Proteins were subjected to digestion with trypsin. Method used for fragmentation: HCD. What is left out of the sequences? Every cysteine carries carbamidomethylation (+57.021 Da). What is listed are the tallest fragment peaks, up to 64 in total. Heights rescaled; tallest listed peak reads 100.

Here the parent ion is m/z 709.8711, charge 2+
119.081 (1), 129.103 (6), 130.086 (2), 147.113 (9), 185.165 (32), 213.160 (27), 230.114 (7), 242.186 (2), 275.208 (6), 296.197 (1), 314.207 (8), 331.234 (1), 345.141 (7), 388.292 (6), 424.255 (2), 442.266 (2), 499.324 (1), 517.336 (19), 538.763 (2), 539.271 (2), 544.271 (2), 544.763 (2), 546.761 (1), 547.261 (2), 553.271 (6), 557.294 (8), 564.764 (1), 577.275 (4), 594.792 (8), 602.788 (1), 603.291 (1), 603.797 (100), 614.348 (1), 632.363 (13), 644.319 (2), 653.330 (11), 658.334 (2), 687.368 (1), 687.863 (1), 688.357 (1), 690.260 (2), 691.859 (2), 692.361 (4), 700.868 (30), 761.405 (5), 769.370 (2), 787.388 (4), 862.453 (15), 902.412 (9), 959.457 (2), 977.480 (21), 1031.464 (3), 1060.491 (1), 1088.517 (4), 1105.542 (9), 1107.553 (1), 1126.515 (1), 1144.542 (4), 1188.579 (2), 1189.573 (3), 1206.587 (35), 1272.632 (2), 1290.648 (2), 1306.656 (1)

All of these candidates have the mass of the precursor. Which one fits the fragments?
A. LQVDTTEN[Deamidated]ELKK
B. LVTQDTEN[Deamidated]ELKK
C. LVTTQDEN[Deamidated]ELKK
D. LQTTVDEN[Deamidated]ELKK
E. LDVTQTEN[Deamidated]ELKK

Answer: B
Ion matches (b and y): 15 for A, 22 for B, 19 for C, 13 for D and 15 for E.

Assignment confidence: 99%
Fragment matches: y10^2+ = 603.797, y10 = 1206.587, a2 = 185.165, precursor-H2O^2+ = 700.868, b2 = 213.160, y8 = 977.480, y4 = 517.336, y7 = 862.453, y5 = 632.363, y11^2+ = 653.330, y9 = 1105.542, y1 = 147.113, b8 = 902.412, b5 = 557.294, y10-H2O^2+ = 594.792, b3 = 314.207, int TQ = 230.114, int TQD = 345.141, y3 = 388.292, y1-H2O = 129.103, y2 = 275.208, y9^2+ = 553.271, y6 = 761.405, b7 = 787.388, b10 = 1144.542, y9-NH3 = 1088.517, b9 = 1031.464, y10-H2O M+1 = 1189.573, b4 = 442.266, y1-NH3 = 130.086, y10-H2O = 1188.579, b11 = 1272.632, b4-H2O = 424.255, y9-NH3^2+ = 544.763, y11-H2O^2+ = 644.319, b7-H2O = 769.370, y9-H2O^2+ = 544.271, int LK = 242.186, y4-H2O = 499.324, y5-H2O = 614.348, b3-H2O = 296.197